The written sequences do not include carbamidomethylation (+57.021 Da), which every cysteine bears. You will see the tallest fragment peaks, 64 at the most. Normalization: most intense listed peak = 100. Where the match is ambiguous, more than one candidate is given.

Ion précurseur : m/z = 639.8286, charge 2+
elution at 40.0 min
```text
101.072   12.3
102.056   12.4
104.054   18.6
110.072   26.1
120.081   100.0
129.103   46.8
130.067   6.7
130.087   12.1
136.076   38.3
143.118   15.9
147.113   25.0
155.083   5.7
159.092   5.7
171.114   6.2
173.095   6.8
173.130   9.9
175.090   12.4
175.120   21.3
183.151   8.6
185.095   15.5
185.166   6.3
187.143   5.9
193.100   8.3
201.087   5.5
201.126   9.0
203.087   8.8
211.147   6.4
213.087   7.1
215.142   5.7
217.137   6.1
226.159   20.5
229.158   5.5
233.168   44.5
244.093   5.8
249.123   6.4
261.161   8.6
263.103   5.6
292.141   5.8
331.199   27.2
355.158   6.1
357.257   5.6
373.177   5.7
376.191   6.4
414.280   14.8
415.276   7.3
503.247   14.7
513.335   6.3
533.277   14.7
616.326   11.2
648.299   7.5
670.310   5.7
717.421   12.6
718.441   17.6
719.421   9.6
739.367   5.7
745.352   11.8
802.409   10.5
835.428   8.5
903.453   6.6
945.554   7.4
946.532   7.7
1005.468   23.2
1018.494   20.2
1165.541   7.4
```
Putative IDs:
  IFN[Deamidated]TWLGDPSK: 99%
Theoretical neutral mass: 1277.6292 Da
Cleavages seen: 8 of 10
Protein's organism: Homo sapiens
Residues whose order the peaks leave open: G7-D8, P9-S10
Annotated peaks:
ion	m/z
y1	147.113
y3	331.199
y5	503.247
y6	616.326
y7	802.409
y8	903.453
y9	1018.494
y10	1165.541
b2	261.161
b3	376.191
y1-H2O	129.103
y1-NH3	130.087
a2	233.168
immonium F	120.081
immonium W	159.092

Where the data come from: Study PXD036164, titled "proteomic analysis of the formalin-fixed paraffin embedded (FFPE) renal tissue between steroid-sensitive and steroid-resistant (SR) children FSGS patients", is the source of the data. The sample was taken from Homo sapiens. Sample conditions: material: kidney biopsy, formalin-fixed paraffin-embedded; clinical group: focal segmental glomerulosclerosis (children). The protease used was trypsin. Fragmentation was carried out by HCD, with Q Exactive HF as the instrument.